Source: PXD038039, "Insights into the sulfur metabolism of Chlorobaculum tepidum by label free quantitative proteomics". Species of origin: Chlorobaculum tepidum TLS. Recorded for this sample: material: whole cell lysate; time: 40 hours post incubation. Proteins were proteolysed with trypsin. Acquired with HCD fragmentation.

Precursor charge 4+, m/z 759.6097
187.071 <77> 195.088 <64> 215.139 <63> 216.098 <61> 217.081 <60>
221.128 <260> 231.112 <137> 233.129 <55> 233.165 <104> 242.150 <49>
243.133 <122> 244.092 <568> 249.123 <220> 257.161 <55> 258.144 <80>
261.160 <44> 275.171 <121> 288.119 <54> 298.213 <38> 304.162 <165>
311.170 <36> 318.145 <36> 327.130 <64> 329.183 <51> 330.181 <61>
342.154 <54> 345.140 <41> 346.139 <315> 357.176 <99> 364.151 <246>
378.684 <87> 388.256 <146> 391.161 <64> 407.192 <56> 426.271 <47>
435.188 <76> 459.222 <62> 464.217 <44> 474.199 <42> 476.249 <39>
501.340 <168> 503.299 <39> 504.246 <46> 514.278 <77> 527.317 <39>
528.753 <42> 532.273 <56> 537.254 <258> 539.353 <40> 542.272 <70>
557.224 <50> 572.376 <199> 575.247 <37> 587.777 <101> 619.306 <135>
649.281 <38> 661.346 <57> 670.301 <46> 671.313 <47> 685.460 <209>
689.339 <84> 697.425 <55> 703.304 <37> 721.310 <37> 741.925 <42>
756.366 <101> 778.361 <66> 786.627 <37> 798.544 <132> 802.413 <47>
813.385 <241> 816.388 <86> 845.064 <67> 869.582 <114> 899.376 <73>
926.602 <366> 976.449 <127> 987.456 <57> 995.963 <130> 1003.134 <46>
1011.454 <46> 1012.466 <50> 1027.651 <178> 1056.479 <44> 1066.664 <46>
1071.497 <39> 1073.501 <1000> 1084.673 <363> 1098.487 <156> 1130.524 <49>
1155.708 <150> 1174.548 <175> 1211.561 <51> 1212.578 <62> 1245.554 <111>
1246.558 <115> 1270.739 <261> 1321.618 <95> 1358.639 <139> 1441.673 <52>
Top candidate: GGELFSLFGHPSEGGELFTPYGHSVEER, 0.99
Modifications: none
Molecular formula: C137H195N35O44
Error: -0.0 ppm
Share of listed intensity explained: 36%
Cleavages seen: 14 of 27
Species: Chlorobaculum tepidum
Neutral mass: 3034.410 Da
Matched peaks:
mz,ion
216.098,a3
244.092,b3
304.162,y2
318.145,internal-PYG
329.183,a4
342.154,internal-FGH
357.176,b4
378.684,y6^2+
407.192,y7^2+
476.249,a5
504.246,b5
532.273,y4
537.254,y9^2+
557.224,internal-PSEGGE
587.777,y10^2+
619.306,y5
756.366,y6
813.385,y7
976.449,y8
987.456,y18-17^2+
995.963,y18^2+
1056.479,y9-17
1073.501,y9
1174.548,y10
1321.618,y11
1358.639,b13
Likely also present: FTDAGTGAILALLQK (2+, m/z 759.93): b2 249.123, y2 275.171, b3 364.151, y3 388.256, b4 435.188, y4 501.340, y5 572.376, y6 685.460, y7 798.544, y8 869.582, y9 926.602, y10 1027.651, y11 1084.673, y12 1155.708, y13 1270.739